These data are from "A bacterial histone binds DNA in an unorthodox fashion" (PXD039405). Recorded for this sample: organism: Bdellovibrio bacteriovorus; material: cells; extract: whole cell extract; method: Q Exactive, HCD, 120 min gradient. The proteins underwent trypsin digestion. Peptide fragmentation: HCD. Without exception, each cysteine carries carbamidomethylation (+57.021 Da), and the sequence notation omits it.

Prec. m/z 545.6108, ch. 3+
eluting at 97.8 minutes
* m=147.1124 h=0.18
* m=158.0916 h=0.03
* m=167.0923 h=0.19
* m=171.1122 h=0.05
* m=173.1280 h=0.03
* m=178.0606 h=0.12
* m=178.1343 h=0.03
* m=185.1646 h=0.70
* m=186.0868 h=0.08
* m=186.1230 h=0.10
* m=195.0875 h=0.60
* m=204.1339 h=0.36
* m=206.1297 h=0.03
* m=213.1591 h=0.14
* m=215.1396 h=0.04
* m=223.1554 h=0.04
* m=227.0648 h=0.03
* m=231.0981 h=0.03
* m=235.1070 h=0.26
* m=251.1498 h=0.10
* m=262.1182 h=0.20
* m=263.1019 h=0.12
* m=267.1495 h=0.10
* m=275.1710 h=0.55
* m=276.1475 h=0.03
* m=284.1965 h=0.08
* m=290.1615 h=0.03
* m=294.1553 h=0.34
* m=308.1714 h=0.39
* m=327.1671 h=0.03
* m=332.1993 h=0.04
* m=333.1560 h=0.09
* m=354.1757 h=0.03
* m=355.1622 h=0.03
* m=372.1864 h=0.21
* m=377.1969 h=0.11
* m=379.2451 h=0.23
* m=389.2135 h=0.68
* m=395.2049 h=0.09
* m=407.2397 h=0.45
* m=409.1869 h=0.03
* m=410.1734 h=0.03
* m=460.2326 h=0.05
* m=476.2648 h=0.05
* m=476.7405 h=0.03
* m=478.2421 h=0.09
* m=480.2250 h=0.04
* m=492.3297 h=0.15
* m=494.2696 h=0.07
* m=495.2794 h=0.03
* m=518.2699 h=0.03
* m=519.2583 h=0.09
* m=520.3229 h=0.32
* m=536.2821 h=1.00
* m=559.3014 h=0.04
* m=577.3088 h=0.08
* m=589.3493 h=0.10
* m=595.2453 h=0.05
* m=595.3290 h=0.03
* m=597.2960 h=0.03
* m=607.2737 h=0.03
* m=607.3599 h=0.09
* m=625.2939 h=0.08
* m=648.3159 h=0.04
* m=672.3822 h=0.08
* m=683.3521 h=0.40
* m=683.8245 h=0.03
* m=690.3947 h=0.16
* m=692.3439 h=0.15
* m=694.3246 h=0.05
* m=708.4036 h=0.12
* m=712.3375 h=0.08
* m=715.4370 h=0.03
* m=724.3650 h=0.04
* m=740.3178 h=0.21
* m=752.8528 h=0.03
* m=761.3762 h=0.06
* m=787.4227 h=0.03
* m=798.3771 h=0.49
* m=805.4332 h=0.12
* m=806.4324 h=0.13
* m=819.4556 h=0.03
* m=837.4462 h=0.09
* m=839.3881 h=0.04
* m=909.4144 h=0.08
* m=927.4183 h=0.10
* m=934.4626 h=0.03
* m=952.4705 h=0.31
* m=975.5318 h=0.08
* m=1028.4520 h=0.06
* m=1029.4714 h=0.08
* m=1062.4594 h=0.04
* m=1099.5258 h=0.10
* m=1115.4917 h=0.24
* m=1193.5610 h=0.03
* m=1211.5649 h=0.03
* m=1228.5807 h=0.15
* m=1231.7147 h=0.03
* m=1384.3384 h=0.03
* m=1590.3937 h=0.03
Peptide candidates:
#1 LVGHLSTEDFFNAGK [99%]
Chemical formula: C74H111N19O23; Calculated monoisotopic mass: 1633.8100 Da; Precursor mass error: +0.3 ppm; Share of listed intensity explained: 78%; Bonds covered: 13 of 14; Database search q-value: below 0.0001; Protein match: YCE I like family protein (B9G79_09095, A0A1Z3N8E5); Residues: 88-102; Taxon: Bdellovibrio bacteriovorus; Observed mass: 1633.811 Da
Peak annotations: y1 = 147.1124, internal NA-CO = 158.0916, internal GH-CO = 167.0923, a2 = 185.1646, internal NA = 186.0868, y2-H2O = 186.1230, internal GH = 195.0875, y2 = 204.1339, b2 = 213.1591, internal HL-CO = 223.1554, internal TE = 231.0981, internal DF-CO = 235.1070, internal HL = 251.1498, internal FN = 262.1182, internal DF = 263.1019, y3 = 275.1710, internal VGH = 294.1553, internal GHL = 308.1714, internal FNA = 333.1560, y4-NH3 = 372.1864, a4 = 379.2451, y4 = 389.2135, internal GHLS = 395.2049, b4 = 407.2397, internal FFN = 409.1869, internal DFF = 410.1734, b9++ = 476.7405, internal FFNA = 480.2250, a5 = 492.3297, y5-NH3 = 519.2583, b5 = 520.3229, y5 = 536.2821, b6-H2O = 589.3493, b6 = 607.3599, y6 = 683.3521, b7-H2O = 690.3947, b7 = 708.4036, y14-NH3++ = 752.8528, y14++ = 761.3762, y7 = 798.3771, b8 = 837.4462, y8-H2O = 909.4144, y8 = 927.4183, b9-H2O = 934.4626, b9 = 952.4705, y10 = 1115.4917, y11-NH3 = 1211.5649, y11 = 1228.5807
Probable co-eluting peptide: LGLLTDVTEK, 2+, precursor 544.81. Ions: b2 = 171.1122, b3 = 284.1965, y6 = 692.3439, y7 = 805.4332, y9 = 975.5318